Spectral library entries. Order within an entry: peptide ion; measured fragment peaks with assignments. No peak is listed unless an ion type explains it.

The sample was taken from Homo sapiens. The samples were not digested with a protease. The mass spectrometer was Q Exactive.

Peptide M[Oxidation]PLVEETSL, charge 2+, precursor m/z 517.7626
132.102 = 999 y1
201.123 = 406 y2-18
219.134 = 941 y2
245.096 = 309 b2
358.181 = 598 b3
393.251 = 161 b4-64
429.255 = 195 a4
439.252 = 207 internal-PLVE
457.248 = 688 b4
522.293 = 189 b5-64
586.293 = 722 b5
651.334 = 355 b6-64
715.326 = 760 b6
752.383 = 149 b7-64
798.371 = 604 b7-18
885.406 = 191 b8-18
Est. probability: 95%

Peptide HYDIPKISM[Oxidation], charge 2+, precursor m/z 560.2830
136.075 = 250 imm(Y)
189.087 = 141 y2-64
201.124 = 50 internal-IS
226.155 = 468 internal-PK
235.076 = 68 y2-18
253.085 = 541 y2
273.135 = 576 a2
301.129 = 565 b2
339.239 = 181 internal-IPK
366.170 = 88 y3
398.143 = 142 b3-18
416.156 = 380 b3
452.322 = 52 internal-IPKI
494.266 = 40 y4
501.246 = 159 a4
527.319 = 146 y5-64
529.239 = 734 b4
573.307 = 94 y5-18
591.317 = 999 y5
626.294 = 113 b5
640.401 = 41 y6-64
704.398 = 258 y6
754.389 = 199 b6
819.427 = 383 y7
839.472 = 65 a7
849.461 = 352 b7-18
867.466 = 252 b7
954.505 = 138 b8
982.489 = 362 y8
Est. probability: 99%